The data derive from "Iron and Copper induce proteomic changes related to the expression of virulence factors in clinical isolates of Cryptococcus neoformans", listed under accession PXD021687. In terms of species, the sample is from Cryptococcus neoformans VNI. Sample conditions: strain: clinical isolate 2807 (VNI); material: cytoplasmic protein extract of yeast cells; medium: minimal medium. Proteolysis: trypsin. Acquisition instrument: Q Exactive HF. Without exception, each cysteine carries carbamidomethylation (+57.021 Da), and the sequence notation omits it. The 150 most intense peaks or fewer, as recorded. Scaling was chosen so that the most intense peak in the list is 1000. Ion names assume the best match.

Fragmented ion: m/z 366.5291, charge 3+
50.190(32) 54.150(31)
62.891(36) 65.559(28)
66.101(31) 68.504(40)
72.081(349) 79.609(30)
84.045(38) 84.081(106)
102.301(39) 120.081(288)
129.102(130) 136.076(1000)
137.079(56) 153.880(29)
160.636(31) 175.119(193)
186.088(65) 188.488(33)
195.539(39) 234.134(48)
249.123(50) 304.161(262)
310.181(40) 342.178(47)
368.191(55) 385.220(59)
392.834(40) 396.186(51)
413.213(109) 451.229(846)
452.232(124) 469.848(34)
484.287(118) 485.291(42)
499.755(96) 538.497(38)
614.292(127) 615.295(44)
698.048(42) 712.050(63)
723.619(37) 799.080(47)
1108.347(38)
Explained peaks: 175.119 y1 +R; 304.161 y2 +E; 451.229 y3 +F; 614.292 y4 +Y; 499.755 y8++; 484.287 b5; 234.134 b5-NH3++; 186.088 internal-GQ; 385.220 internal-KGQA; 72.081 Imm-V; 84.045 Imm-E-H2O; 84.081 Imm-K-NH3; 120.081 Imm-F; 136.076 Imm-Y; 137.079 Imm-Y isotope; 452.232 y3 isotope; 485.291 b5 isotope; 615.295 y4 isotope
Putative IDs:
1. VKGQAYFER: very strong
Modifications: none | Molecular formula: C50H76N14O14 | Monoisotopic mass: 1096.5665 Da | Matched intensity: 76% | Backbone bonds with an ion: 5 of 8 | Source protein: Large subunit ribosomal protein L13 (CNAG_06231, J9W0I6) | Precursor neutral mass: 1096.565 Da